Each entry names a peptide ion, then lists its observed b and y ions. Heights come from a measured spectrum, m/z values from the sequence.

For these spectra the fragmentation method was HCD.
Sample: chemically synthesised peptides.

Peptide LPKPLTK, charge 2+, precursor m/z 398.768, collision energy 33
[
147.113, 1600 y1
211.144, 1000 b2
248.160, 2100 y2
293.700, 100 y5^2
339.239, 500 b3
342.226, 5400 y6^2
361.245, 500 y3
436.292, 200 b4
458.297, 10000 y4
586.392, 2100 y5
650.424, 200 b6
683.445, 3601 y6
]

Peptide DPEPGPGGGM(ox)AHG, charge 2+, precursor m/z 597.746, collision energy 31
[
213.087, 3201 b2
342.130, 4500 b3
350.148, 2000 y8^2
378.658, 1400 y9^2
427.185, 10000 y10^2
488.192, 300 y5
491.706, 300 y11^2
496.204, 400 b5
545.214, 400 y6
602.235, 600 y7
699.288, 1700 y8
756.309, 1700 y9
853.362, 9199 y10
982.405, 300 y11
]

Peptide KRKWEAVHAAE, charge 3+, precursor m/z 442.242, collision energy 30
[
148.060, 3601 y1
219.098, 2400 y2
285.203, 100 b2
290.135, 200 y3
300.192, 200 b4^2
364.714, 500 b5^2
400.232, 400 b6^2
413.298, 300 b3
427.194, 300 y4
449.767, 1899 b7^2
518.296, 10000 b8^2
526.262, 200 y5
553.815, 4199 b9^2
589.333, 1600 b10^2
597.299, 400 y6
726.342, 200 y7
728.420, 100 b5
799.457, 200 b6
898.526, 500 b7
]

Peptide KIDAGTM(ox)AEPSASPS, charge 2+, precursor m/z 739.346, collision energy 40
[
203.103, 10000 y2
290.135, 1100 y3
357.213, 300 b3
428.250, 200 b4
586.320, 300 b6
733.355, 400 b7
804.392, 500 b8
933.435, 1000 b9
]

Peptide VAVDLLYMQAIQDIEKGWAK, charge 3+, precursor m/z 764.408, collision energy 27
[
147.113, 400 y1
171.113, 7002 b2
218.150, 800 y2
270.181, 1200 b3
385.208, 1600 b4
404.229, 200 y3
461.251, 800 y4
498.292, 1600 b5
537.783, 200 y9^2
589.346, 900 y5
594.325, 300 y10^2
611.376, 900 b6
629.843, 700 y11^2
693.872, 1600 y12^2
718.388, 600 y6
759.393, 4299 y13^2
774.440, 200 b7
831.472, 600 y7
840.924, 10000 y14^2
897.466, 6899 y15^2
905.480, 100 b8
946.499, 900 y8
954.008, 3401 y16^2
1011.522, 7598 y17^2
1061.056, 7402 y18^2
1074.558, 1500 y9
1096.575, 2700 y19^2
1104.576, 200 b10
1187.642, 900 y10
1258.679, 1300 y11
1386.738, 600 y12
1517.778, 500 y13
1680.841, 300 y14
]